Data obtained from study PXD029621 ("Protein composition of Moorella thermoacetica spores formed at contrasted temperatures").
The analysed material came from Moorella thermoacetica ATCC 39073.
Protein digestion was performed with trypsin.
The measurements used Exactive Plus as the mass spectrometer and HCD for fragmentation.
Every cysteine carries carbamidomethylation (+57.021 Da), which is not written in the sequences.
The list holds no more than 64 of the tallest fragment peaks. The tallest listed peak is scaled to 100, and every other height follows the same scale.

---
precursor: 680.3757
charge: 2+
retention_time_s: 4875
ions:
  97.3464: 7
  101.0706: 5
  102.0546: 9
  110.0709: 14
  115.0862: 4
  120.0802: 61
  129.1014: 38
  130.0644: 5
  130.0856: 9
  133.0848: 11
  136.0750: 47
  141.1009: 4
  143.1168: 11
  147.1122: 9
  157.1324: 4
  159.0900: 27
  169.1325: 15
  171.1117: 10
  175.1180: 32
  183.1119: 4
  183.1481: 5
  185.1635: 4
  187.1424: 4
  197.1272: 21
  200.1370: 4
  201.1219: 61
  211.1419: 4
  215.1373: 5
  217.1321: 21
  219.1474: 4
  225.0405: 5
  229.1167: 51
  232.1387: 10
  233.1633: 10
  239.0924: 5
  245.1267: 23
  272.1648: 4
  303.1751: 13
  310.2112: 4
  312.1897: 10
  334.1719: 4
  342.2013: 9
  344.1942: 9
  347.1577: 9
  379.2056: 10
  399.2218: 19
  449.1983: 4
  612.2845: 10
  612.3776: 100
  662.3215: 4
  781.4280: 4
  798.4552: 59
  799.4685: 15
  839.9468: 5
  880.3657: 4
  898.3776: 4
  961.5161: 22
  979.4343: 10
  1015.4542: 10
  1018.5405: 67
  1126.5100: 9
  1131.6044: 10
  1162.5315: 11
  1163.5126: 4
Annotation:
175.1180	y1
232.1387	y2
303.1751	y3
612.3776	y6
798.4552	y7
961.5161	y8
1018.5405	y9
229.1167	b2
342.2013	b3
399.2218	b4
781.4280	y7-17
201.1219	a2
143.1168	internal LG-28
169.1325	internal PV-28
171.1117	internal LG
197.1272	internal PV
310.2112	internal PVL
334.1719	internal LGY
136.0750	Imm-Y
159.0900	Imm-W
Best candidate: DLLGYWPVLAGR (0.99)
Modified residues: none | Precursor error: +1.6 ppm | Share of listed intensity explained: 58% | Bonds covered: 8 of 11 | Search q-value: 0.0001 | Measured neutral mass: 1358.737 Da | Order not fixed by the main ion series: D1-L2, P7-L9